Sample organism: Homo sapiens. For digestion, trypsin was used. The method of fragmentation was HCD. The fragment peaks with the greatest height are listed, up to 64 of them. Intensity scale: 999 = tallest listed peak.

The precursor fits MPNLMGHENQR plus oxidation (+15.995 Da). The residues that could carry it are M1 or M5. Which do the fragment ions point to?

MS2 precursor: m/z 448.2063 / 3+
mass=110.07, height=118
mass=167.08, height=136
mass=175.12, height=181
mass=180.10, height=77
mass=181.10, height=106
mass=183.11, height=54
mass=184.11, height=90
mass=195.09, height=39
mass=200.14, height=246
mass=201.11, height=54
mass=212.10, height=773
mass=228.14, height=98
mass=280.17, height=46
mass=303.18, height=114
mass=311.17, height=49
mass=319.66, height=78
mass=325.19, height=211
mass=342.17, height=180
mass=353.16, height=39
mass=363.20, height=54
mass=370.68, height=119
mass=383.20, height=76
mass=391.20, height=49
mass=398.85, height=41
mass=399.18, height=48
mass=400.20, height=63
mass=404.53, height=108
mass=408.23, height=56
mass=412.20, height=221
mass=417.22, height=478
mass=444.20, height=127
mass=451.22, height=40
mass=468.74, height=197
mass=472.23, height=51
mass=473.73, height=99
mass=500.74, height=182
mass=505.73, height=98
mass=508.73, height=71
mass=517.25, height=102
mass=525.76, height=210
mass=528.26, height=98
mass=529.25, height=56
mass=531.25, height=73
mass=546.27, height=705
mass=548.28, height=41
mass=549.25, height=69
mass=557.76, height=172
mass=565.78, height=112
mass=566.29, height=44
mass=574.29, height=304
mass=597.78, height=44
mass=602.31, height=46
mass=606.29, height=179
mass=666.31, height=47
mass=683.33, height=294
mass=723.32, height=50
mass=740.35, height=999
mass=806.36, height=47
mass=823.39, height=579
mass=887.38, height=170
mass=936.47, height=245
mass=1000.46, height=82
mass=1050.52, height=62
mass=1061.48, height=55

With the modification at M5, the peptide reads MPNLM[+15.9949]GHENQR. y8++ at 500.74, y9++ at 557.76 and y10++ at 606.29 can be matched with the modification on M5, but not with it on M1.

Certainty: confident, 99%
Peak labels: 110.07 [Imm-H] | 175.12 [y1] | 184.11 [internal PN-CO] | 200.14 [internal NL-CO] | 201.11 [a2] | 212.10 [internal PN] | 228.14 [internal NL] | 303.18 [y2] | 325.19 [internal PNL] | 342.17 [y5++] | 370.68 [y6++] | 400.20 [y3-NH3] | 404.53 [y10+++] | 412.20 [y7-CH4SO++] | 417.22 [y3] | 444.20 [y7++] | 468.74 [y8-CH4SO++] | 472.23 [internal PNLM[+15.9949]] | 500.74 [y8++] | 525.76 [y9-CH4SO++] | 528.26 [y4-H2O] | 529.25 [internal PNLM[+15.9949]G] | 546.27 [y4] | 549.25 [y9-NH3++] | 557.76 [y9++] | 574.29 [y10-CH4SO++] | 597.78 [y10-NH3++] | 606.29 [y10++] | 666.31 [internal PNLM[+15.9949]GH] | 683.33 [y5] | 723.32 [y6-NH3] | 740.35 [y6] | 823.39 [y7-CH4SO] | 887.38 [y7] | 936.47 [y8-CH4SO] | 1000.46 [y8] | 1050.52 [y9-CH4SO]